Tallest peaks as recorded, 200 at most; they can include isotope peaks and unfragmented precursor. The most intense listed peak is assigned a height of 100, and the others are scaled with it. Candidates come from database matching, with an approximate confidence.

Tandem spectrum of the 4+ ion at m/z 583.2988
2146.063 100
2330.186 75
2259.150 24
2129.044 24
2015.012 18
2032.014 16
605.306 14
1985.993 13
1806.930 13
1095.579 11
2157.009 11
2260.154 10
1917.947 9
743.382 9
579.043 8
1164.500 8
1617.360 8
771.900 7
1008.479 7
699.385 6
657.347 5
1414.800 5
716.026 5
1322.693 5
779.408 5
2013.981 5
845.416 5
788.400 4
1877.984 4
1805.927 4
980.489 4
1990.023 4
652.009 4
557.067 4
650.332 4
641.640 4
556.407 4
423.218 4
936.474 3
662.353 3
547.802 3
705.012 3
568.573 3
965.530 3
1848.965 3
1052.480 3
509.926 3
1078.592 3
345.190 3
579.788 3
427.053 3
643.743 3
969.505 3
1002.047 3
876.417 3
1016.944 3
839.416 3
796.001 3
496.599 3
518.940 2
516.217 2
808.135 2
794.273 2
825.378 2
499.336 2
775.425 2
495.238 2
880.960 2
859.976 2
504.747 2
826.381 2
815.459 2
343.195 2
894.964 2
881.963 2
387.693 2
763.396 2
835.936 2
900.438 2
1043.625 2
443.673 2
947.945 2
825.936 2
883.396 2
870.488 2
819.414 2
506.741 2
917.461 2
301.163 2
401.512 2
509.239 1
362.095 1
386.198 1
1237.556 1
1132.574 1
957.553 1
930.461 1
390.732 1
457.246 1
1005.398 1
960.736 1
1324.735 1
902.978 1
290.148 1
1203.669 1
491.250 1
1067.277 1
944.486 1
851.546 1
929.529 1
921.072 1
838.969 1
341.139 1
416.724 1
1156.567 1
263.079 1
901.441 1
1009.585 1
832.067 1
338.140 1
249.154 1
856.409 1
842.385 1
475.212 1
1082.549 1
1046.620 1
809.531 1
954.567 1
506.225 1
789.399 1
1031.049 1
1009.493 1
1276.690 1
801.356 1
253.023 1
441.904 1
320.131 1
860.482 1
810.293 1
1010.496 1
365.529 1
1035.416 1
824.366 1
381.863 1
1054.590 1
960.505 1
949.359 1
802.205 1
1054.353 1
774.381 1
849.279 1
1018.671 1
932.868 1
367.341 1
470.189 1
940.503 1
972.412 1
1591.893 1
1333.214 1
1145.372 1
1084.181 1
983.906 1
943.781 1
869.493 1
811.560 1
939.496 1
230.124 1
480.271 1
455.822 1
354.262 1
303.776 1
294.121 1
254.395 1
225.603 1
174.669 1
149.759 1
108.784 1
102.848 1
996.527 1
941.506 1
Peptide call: ALNDRFAGYIDKVRQLEAHN
Est. probability: 99%
Alternatives: none
Modified residues: none
Formula: C102H160N32O31
Bonds covered: 12 of 19
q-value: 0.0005
Taxon: Rattus norvegicus
Residues the ladder does not order: D4-R5, F6-A7, K12-L16, H19-N20
Peak annotations: [(320.131, "EAH-18 internal"), (338.140, "EAH internal"), (343.195, "DKV internal"), (365.529, "y9(3+)"), (386.198, "b7-17(2+)"), (423.218, "b8(2+)"), (470.189, "y4"), (504.747, "b9(2+)"), (547.802, "y9(2+)"), (579.043, "precursor-17(4+)"), (605.306, "y10(2+)"), (716.026, "y18(3+)"), (743.382, "y12(2+)"), (763.396, "y13-17(2+)"), (771.900, "y13(2+)"), (788.400, "b7"), (789.399, "b7+i"), (845.416, "b8"), (880.960, "y15(2+)"), (980.489, "a9"), (1008.479, "b9"), (1009.493, "b9+i"), (1010.496, "b9+2i"), (1031.049, "b18(2+)"), (1322.693, "y11"), (1990.023, "b17"), (2013.981, "y17-18"), (2015.012, "y17-17"), (2032.014, "y17"), (2129.044, "y18-17"), (2146.063, "y18"), (2259.150, "y19"), (2260.154, "y19+i"), (2330.186, "precursor")]

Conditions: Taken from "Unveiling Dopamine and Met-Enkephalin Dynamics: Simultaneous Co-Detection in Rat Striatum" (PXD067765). The sample analysed here came from Rattus norvegicus. Sample details: material: striatal slice releasate; extract: C18 microbead capture. These peptides were analyzed without prior protease digestion. Spectrometer: timsTOF Pro 2.